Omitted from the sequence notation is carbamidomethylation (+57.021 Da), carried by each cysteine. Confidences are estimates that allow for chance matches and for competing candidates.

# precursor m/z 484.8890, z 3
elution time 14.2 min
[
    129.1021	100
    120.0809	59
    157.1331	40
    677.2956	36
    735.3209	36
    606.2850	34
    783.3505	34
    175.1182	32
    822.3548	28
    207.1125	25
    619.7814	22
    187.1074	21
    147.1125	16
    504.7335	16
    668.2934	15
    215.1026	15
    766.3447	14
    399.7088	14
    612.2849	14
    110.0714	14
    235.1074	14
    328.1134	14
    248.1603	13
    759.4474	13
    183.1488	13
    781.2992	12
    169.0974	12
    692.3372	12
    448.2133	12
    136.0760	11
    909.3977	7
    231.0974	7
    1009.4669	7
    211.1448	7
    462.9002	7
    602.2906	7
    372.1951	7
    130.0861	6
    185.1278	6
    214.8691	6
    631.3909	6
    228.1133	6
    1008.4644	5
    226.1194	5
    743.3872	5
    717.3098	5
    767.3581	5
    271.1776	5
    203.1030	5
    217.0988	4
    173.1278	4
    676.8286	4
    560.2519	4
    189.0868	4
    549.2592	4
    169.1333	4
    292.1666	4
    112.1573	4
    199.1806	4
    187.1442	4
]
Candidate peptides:
  VDTEVKDECETK [99%]
Formula: C58H97N15O26S | Calculated monoisotopic mass: 1451.6450 Da | Precursor mass error: +0.1 ppm | Bond coverage: 7 of 11 | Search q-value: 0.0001 | Protein: Serine/threonine-protein phosphatase 4 regulatory subunit 2 (A0A7M7GIS0) | Residues: 444-455 | Protein's organism: Nasonia vitripennis | Residues whose order the peaks leave open: T3-E4, D7-E10
Fragment annotation:
| m/z | ion |
|---|---|
| 129.1021 | y1-H2O |
| 677.2956 | y11 2+ |
| 619.7814 | y10 2+ |
| 187.1074 | a2 |
| 147.1125 | y1 |
| 504.7335 | y8 2+ |
| 668.2934 | y11-H2O 2+ |
| 215.1026 | b2 |
| 248.1603 | y2 |
| 781.2992 | y6 |
| 909.3977 | y7 |
| 130.0861 | y1-NH3 |
| 1008.4644 | y8 |
| 560.2519 | y9-H2O 2+ |

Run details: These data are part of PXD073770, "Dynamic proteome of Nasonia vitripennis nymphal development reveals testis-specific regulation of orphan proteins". Species: Nasonia vitripennis. The peptides come from proteins digested with trypsin. Instrument = Q Exactive HF.